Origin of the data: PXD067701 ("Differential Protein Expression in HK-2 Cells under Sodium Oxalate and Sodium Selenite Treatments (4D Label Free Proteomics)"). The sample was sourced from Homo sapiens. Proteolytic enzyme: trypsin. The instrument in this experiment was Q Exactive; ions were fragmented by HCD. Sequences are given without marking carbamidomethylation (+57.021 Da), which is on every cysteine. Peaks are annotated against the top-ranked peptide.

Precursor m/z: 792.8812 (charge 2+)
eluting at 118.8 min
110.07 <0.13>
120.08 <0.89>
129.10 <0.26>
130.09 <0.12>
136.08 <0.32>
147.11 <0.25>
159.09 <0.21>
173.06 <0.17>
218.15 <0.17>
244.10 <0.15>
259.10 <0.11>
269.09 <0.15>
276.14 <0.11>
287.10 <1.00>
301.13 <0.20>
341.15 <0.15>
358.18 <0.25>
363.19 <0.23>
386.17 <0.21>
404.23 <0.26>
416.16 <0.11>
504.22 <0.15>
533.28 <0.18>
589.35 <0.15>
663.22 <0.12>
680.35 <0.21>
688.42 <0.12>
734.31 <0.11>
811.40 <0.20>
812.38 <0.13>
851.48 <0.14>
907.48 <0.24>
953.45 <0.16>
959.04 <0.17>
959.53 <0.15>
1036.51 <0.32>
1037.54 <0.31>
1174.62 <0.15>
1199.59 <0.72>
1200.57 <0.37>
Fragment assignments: 147.11 is y1+ +K | 218.15 is y2+ +A | 404.23 is y3+ +W | 533.28 is y4+ +E | 680.35 is y5+ +F | 907.48 is y7+ +NL | 1199.59 is y9+ +YE | 173.06 is b2+ +DG | 287.10 is b3+ +N | 386.17 is b4+ +V | 129.10 is y1-H2O+ | 130.09 is y1-NH3+ | 269.09 is b3-H2O+ | 259.10 is a3+ | 358.18 is a4+ | 244.10 is EN internal | 120.08 is imm F | 136.08 is imm Y | 159.09 is imm W
Shortlist: {"DGNVYENLFEWAK": "near certain, 99%"}
Modified residues: none | Formula: C73H101N17O23 | Precursor error: +14.0 ppm | Intensity explained: 61% | Cleavages seen: 9 of 12 | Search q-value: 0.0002 | Order not fixed by the main ion series: D1-G2, Y5-E6, N7-L8